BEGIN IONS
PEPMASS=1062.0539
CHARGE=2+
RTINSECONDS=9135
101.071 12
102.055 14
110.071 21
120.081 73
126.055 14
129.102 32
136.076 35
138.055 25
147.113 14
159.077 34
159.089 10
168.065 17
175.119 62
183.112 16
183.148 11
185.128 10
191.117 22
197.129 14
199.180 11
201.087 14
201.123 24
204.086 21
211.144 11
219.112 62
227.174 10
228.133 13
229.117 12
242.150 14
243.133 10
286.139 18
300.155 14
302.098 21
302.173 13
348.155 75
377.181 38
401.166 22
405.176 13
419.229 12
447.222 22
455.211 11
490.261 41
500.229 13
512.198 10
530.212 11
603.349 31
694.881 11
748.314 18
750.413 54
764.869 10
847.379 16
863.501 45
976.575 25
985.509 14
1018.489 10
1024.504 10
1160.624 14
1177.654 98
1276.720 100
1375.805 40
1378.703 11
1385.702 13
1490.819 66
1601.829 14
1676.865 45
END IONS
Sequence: FAEVE(+57.02)DVVNSILFLLSDR
Est. probability: 90%
Modifications: carbamidomethylation on E5
Formula: C96H151N23O31
Precursor mass error: -0.7 ppm
Bonds covered: 14 of 17
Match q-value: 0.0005
Source protein: Carbonyl reductase [NADPH] 2 (Cbr2, P08074)
Species: Mus musculus
Ion assignments:
y11: 1276.720
y10: 1177.654
b3: 348.155
imm. F: 120.081
y13: 1490.819
y1: 175.119
b2: 219.112
y6: 750.413
y7: 863.501
y14: 1676.865
y4: 490.261
y12: 1375.805
y3: 377.181
y5: 603.349
y8: 976.575
int. SI: 201.123
int. VE(+57.02)D: 401.166
b4: 447.222
a2: 191.117
int. E(+57.02)D: 302.098
int. VE(+57.02): 286.139
b6: 748.314
int. SI-H2O: 183.112
b7: 847.379
y10-NH3: 1160.624
int. AE: 201.087
int. AEV: 300.155
imm. E: 102.055
int. EV: 229.117
a4: 419.229
int. EVE(+57.02)D: 530.212
int. IL-CO: 199.180
int. IL: 227.174

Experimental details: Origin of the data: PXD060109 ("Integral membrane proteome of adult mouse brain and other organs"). Species: Mus musculus. Conditions of this sample: genotype: wild type; material: lung; extract: integral membrane fraction (carbonate-extracted); time: adult. Proteins were cut into peptides with trypsin.